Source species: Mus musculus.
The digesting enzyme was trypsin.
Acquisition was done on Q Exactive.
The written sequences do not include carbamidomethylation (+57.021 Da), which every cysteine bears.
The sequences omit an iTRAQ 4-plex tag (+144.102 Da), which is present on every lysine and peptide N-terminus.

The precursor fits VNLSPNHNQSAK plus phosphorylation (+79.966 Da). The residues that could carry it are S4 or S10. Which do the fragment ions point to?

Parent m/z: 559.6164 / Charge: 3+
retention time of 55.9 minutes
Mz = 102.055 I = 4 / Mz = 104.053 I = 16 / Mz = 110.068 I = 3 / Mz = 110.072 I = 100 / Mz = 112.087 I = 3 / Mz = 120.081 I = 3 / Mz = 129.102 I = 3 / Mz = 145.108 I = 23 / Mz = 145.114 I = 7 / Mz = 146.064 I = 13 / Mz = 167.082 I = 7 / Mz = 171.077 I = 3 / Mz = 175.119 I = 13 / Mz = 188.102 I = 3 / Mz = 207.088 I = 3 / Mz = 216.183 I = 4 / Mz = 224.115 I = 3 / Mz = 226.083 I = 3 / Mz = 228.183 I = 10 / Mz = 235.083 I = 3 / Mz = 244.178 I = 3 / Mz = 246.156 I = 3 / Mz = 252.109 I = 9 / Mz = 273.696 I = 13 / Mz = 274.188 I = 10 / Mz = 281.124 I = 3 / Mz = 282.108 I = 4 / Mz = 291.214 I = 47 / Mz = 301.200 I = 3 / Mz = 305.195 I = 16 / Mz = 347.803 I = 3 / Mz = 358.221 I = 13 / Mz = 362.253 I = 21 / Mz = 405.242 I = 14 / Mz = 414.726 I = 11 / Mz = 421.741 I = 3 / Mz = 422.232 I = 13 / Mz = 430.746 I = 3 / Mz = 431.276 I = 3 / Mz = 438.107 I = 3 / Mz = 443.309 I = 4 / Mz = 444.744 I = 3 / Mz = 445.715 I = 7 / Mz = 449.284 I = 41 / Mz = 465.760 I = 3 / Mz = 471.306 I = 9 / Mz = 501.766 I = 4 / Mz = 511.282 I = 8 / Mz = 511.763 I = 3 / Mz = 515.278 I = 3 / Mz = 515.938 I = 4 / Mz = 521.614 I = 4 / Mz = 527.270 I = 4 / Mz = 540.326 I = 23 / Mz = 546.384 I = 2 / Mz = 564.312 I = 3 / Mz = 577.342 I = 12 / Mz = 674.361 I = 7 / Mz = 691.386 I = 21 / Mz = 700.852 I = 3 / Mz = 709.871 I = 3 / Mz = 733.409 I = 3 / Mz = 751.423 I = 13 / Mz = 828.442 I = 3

S4 fits y3 at 449.284, y4 at 577.342 and y5 at 691.386; the alternative, S10, fails to. Site = S4; peptide = VNLS[Phospho]PNHNQSAK.

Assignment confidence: 99%
Marked peaks: imm(H) (110.07), y1 (291.21), y3 (449.28), b4-H3PO4 (540.33), tag ion (145.11), y2 (362.25), y5 (691.39), b6-H3PO4 (751.42), b2 (358.22), y4 (577.34), y6^2+ (414.73), y1-NH3 (274.19), NH internal (252.11), b3 (471.31), y5-NH3 (674.36), b8-H3PO4^2+ (501.77), a3 (443.31), a1 (216.18), y3-H2O (431.28), y8-NH3^2+ (511.76), b1 (244.18), b7-H3PO4^2+ (444.74), y6 (828.44), NH-CO internal (224.12)